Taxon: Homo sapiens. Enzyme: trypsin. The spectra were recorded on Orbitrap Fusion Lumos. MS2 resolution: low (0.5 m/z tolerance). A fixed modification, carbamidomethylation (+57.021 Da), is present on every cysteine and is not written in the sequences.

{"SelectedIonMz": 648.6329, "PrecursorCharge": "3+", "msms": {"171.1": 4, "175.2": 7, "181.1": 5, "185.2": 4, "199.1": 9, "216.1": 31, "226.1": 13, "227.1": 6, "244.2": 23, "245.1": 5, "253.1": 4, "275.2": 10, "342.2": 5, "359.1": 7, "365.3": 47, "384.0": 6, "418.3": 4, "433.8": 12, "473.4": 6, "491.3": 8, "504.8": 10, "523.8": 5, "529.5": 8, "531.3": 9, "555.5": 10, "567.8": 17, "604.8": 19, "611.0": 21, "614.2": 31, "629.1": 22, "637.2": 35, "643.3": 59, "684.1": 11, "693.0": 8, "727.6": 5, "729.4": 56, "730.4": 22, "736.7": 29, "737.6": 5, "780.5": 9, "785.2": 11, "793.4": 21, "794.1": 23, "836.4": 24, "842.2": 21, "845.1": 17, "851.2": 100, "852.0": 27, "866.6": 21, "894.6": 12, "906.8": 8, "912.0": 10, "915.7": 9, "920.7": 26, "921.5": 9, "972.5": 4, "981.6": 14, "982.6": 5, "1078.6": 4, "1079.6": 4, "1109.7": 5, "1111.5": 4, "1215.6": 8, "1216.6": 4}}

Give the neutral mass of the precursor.
1942.877 Da, calculated as (m/z − 1.00728) × 3.

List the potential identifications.
- NEDNSQFKDHPTLNER | 0.99

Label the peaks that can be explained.
175.2	y1
216.1	a2
226.1	b2-H2O
244.2	b2
342.2	b3-NH3
359.1	b3
365.3	y6²⁺
418.3	y3
433.8	y7²⁺
529.5	y13³⁺
531.3	y4
555.5	y9²⁺
567.8	y14³⁺
611.0	y15³⁺
629.1	y10²⁺
684.1	y11-H2O²⁺
693.0	y11²⁺
727.6	y12-H2O²⁺
729.4	y6
730.4	y6+i
736.7	y12²⁺
793.4	y13²⁺
851.2	y14²⁺
866.6	y7
915.7	y15²⁺
981.6	y8
982.6	y8+i
1078.6	b9
1109.7	y9
1215.6	b10
1216.6	b10+i